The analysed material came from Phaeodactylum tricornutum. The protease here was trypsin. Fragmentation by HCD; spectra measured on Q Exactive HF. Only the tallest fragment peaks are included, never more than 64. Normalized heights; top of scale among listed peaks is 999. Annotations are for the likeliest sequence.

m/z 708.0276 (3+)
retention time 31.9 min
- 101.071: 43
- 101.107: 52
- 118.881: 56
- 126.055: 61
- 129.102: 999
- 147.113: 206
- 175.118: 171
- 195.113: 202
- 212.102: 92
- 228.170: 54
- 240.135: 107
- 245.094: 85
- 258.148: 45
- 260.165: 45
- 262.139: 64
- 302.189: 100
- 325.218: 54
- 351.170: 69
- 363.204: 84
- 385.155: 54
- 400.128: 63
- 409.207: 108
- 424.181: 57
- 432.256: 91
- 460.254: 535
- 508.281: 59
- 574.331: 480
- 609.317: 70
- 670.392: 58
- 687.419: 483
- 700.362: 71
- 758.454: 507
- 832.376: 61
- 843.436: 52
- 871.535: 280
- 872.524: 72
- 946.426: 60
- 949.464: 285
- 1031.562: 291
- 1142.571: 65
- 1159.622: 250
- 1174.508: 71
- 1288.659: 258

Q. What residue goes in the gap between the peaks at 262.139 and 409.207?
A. Spacing 147.068 -> phenylalanine (F), residue mass 147.068.

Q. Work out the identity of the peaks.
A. 101.071 [imm Q]; 101.107 [a1]; 129.102 [y1-H2O]; 147.113 [y1]; 228.170 [b2]; 260.165 [b5 2+]; 262.139 [y2]; 325.218 [b3]; 363.204 [internal PPPA]; 409.207 [y3]; 460.254 [internal PPPPA]; 508.281 [y4]; 609.317 [y5]; 670.392 [b7-NH3]; 687.419 [b7]; 949.464 [y8]

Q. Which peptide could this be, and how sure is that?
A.
* KVPPPPAPM(+15.99)QNPNETVFDK [firm, 99%]
Likely co-fragmented peptide: KEQC(+57.02)LALGTQLR, 2+, precursor 708.89. Ions: 175.118 [y1]; 574.331 [y5]; 758.454 [y7]; 843.436 [b7]; 871.535 [y8]; 1031.562 [y9]; 1159.622 [y10]; 1288.659 [y11]